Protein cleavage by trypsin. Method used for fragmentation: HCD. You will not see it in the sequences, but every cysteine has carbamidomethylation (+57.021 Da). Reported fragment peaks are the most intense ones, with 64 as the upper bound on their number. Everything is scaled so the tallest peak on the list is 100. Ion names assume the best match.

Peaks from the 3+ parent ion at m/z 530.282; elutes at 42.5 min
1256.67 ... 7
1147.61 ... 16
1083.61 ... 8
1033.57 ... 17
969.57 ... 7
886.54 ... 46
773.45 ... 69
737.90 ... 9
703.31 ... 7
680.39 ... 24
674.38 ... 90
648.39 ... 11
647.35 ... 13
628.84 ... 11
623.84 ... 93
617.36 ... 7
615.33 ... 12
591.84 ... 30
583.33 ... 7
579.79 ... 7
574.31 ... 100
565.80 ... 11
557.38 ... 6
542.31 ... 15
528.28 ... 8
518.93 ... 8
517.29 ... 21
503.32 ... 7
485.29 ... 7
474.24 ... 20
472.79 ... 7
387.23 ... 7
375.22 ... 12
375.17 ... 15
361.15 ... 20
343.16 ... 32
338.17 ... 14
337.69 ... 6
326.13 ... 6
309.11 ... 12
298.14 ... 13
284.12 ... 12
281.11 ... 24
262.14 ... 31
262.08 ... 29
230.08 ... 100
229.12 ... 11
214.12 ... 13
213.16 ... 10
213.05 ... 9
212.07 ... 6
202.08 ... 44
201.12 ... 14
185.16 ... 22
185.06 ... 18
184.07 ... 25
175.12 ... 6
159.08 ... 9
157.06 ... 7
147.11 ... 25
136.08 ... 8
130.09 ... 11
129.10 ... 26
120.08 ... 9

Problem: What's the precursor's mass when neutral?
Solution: 1587.824 Da, from (m/z − 1.00728) × 3.

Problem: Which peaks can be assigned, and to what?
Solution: 147.11 -> y1 | 262.14 -> y2 | 375.22 -> y3 | 503.32 -> y4 | 617.36 -> y5 | 674.38 -> y6 | 337.69 -> y6++ | 773.45 -> y7 | 387.23 -> y7++ | 886.54 -> y8 | 1033.57 -> y9 | 517.29 -> y9++ | 1147.61 -> y10 | 574.31 -> y10++ | 623.84 -> y11++ | 680.39 -> y12++ | 737.90 -> y13++ | 230.08 -> b2 | 343.16 -> b3 | 703.31 -> b6 | 129.10 -> y1-H2O | 130.09 -> y1-NH3 | 969.57 -> y9-CH4SO | 485.29 -> y9-CH4SO++ | 1083.61 -> y10-CH4SO | 542.31 -> y10-CH4SO++ | 565.80 -> y10-NH3++ | 591.84 -> y11-CH4SO++ | 615.33 -> y11-NH3++ | 648.39 -> y12-CH4SO++ | 212.07 -> b2-H2O | 213.05 -> b2-NH3 | 326.13 -> b3-NH3 | 202.08 -> a2 | 185.16 -> internal IV-CO | 201.12 -> internal DI-CO | 213.16 -> internal IV | 214.12 -> internal VN | 229.12 -> internal DI | 262.08 -> internal NM(+15.99) | 361.15 -> internal VNM(+15.99) | 375.17 -> internal NM(+15.99)L | 474.24 -> internal IVNM(+15.99)

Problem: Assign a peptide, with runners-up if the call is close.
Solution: NDIVNM(+15.99)LVGNKIDK (prob. 99%)

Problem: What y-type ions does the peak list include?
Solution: y1, y2, y3, y4, y5, y6, y7, y8, y9, y10, y11, y12 and y13.

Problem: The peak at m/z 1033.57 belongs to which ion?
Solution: The peak at m/z 1033.57 is assigned to y9, which represents the last 9 residues (MLVGNKIDK), charge 1+.